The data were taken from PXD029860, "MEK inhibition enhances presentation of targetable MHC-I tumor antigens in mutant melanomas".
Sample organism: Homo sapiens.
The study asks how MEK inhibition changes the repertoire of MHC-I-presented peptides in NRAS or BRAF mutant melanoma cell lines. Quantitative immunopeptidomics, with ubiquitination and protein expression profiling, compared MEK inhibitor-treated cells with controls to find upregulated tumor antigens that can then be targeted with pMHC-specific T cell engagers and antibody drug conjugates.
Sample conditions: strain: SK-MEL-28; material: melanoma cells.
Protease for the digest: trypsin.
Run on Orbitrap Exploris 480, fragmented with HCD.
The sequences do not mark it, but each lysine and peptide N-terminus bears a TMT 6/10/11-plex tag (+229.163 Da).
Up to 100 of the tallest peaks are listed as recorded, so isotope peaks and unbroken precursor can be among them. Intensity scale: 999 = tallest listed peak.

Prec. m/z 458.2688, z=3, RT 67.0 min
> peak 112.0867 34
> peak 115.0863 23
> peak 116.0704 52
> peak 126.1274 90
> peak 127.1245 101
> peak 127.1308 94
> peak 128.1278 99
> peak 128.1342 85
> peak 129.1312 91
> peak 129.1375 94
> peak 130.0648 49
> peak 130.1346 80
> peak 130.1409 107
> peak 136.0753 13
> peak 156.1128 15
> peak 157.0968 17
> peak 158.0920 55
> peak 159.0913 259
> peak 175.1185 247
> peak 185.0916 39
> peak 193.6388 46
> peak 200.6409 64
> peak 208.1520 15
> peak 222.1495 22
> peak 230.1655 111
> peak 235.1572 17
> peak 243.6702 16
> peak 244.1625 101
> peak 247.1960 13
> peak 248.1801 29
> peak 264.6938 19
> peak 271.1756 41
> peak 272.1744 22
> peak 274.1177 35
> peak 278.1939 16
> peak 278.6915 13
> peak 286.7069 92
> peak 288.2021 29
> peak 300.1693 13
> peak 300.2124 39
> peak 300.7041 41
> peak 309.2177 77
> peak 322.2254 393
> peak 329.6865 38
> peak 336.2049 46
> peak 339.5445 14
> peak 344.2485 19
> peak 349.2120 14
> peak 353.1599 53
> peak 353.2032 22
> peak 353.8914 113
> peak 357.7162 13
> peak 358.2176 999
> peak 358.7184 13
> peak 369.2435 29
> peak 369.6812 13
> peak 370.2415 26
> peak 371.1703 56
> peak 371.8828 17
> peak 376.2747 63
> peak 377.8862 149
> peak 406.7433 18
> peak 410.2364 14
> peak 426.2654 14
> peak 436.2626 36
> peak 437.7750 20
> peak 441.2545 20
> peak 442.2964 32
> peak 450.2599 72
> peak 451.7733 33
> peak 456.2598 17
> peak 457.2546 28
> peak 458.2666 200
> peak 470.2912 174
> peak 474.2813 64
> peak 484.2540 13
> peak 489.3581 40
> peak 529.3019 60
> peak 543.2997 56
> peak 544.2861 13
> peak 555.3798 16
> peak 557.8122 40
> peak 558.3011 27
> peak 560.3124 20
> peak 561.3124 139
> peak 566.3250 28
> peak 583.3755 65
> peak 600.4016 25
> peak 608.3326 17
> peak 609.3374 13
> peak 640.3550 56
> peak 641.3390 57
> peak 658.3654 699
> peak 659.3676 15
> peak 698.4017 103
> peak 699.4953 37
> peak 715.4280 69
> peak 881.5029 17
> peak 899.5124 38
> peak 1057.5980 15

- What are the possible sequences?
    RTLDPSWLR (confidence 99%)

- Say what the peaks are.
  112.0867 is Imm-R-NH3, 126.1274 is tag reporter, 127.1245 is tag reporter, 127.1308 is tag reporter, 128.1278 is tag reporter, 128.1342 is tag reporter, 129.1312 is tag reporter, 129.1375 is tag reporter, 130.1346 is tag reporter, 130.1409 is tag reporter, 157.0968 is int. PS-CO, 158.0920 is y1-NH3, 159.0913 is Imm-W, 175.1185 is y1, 185.0916 is int. PS, 193.6388 is b1²⁺, 235.1572 is b2-H2O²⁺, 244.1625 is b2²⁺, 271.1756 is y2-NH3, 272.1744 is int. WL-CO, 274.1177 is int. SW, 288.2021 is y2, 300.1693 is int. WL, 300.7041 is b3²⁺, 329.6865 is y5²⁺, 349.2120 is b4-H2O²⁺, 353.1599 is int. PSW-H2O, 358.2176 is b4²⁺, 358.7184 is b4²⁺ iso1, 371.1703 is int. PSW, 406.7433 is b5²⁺, 441.2545 is b6-H2O²⁺, 450.2599 is b6²⁺, 458.2666 is precursor³⁺, 470.2912 is b2-NH3, 474.2813 is y3, 484.2540 is int. PSWL, 543.2997 is b7²⁺, 544.2861 is y4-NH3, 561.3124 is y4, 583.3755 is b3-NH3, 600.4016 is b3, 640.3550 is y5-H2O, 641.3390 is y5-NH3, 658.3654 is y5, 659.3676 is y5 iso1, 698.4017 is b4-NH3, 715.4280 is b4, 881.5029 is b6-H2O, 899.5124 is b6